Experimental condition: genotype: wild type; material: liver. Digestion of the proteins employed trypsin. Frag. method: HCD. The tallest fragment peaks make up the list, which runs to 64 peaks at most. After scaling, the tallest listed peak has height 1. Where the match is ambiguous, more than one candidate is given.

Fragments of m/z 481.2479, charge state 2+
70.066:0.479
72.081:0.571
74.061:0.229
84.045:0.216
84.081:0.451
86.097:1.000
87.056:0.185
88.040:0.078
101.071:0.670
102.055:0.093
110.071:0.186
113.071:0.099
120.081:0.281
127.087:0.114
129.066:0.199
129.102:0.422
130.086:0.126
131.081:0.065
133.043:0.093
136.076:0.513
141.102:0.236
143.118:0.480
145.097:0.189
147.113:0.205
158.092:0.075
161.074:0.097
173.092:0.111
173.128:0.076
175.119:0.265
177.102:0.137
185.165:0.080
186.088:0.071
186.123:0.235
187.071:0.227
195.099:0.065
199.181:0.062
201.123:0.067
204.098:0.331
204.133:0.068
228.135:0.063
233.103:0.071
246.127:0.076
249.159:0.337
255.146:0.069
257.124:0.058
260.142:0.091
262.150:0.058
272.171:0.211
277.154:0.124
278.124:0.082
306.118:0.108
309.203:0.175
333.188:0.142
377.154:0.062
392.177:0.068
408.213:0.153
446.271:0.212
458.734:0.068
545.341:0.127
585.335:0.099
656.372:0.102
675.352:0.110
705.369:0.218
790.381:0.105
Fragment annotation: y1 at 175.119 | y2 at 262.150 | y3 at 333.188 | y4 at 446.271 | y5 at 545.341 | y6 at 705.369 | b2 at 129.066 | b3 at 257.124 | y1-17 at 158.092 | y7-18^2 at 408.213 | a2 at 101.071 | immonium V at 72.081 | immonium Q-17 at 84.045 | immonium L/I at 86.097 | immonium C(cam) at 133.043
Candidate peptides:
1. GAQC(+57.02)VIASR [99%]
Mods: carbamidomethylation on C4; Elemental formula: C38H68N14O13S; Calculated mass: 960.4811 Da; Mass error: +0.2 ppm; Share of listed intensity explained: 33%; Neutral mass: 960.481 Da; Peptide ends: one end was not made by the enzyme; Stretches of unproven order: G1-A2